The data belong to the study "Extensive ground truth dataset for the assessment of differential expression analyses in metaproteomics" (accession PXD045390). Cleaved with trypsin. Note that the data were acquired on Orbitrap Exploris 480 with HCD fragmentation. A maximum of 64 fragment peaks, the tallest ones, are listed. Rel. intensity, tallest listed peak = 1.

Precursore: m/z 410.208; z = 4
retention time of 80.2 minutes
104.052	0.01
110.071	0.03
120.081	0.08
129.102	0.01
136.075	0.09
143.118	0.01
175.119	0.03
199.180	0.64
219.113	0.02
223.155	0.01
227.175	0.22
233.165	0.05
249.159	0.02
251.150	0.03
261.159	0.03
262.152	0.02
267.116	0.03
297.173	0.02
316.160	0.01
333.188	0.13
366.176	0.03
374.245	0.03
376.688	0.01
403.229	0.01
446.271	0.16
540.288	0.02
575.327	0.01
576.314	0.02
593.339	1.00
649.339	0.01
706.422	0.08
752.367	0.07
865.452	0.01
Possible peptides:
#1 LYMDLHIPDHVER (90%)
Chemical formula: C73H112N20O21S
Explained intensity: 11%
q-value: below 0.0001
Peak assignments: 175.119: y1; 403.229: y3; 540.288: y4; 219.113: y5+++; 752.367: y6; 376.688: y6++; 865.452: y7; 249.159: a2; 104.052: imm(M); 110.071: imm(H); 136.075: imm(Y)
Probably co-isolated: LIFLASR, 2+, precursor 410.26. Ions: 227.175: b2; 262.152: y2; 333.188: y3; 374.245: b3; 446.271: y4; 593.339: y5; 706.422: y6